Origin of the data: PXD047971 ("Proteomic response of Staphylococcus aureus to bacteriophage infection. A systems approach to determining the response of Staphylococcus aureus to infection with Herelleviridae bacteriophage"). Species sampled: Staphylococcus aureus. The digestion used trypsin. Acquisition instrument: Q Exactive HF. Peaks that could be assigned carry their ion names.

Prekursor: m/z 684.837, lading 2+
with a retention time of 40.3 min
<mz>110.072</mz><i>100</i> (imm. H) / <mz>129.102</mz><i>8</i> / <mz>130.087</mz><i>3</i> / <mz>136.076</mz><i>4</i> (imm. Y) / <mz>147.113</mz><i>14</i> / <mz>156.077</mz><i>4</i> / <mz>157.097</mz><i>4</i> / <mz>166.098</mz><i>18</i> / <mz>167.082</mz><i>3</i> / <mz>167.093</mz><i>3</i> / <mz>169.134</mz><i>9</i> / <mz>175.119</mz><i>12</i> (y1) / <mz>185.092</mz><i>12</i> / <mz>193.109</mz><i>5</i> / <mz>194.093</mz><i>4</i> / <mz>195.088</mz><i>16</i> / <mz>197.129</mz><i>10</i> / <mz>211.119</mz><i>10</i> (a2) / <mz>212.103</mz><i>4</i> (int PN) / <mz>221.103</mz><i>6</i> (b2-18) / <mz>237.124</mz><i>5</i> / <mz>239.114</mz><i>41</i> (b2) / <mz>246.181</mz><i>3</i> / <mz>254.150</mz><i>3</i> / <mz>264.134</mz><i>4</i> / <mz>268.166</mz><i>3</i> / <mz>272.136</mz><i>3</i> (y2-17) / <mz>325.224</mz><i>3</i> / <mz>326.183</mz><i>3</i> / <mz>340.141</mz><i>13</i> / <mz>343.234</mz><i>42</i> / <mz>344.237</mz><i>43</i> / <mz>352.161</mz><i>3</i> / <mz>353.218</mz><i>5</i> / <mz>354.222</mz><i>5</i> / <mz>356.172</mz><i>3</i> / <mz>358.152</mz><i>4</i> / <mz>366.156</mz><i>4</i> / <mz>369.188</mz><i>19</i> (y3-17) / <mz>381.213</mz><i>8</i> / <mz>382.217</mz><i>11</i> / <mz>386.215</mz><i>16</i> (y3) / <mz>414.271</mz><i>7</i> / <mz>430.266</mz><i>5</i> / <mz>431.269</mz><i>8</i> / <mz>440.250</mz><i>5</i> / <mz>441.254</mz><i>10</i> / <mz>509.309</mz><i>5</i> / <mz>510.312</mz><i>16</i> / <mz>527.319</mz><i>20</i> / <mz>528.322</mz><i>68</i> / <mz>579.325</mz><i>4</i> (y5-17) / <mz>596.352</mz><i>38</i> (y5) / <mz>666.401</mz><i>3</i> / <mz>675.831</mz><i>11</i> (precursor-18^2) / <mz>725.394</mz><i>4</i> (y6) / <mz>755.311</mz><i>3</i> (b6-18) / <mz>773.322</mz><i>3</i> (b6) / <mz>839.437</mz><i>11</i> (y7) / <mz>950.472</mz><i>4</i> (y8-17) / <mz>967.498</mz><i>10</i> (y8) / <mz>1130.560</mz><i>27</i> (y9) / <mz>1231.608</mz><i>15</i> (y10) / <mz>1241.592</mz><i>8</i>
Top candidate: HTYQNEPLPNR [99%]
Modified residues: none
Formula: C59H89N19O19
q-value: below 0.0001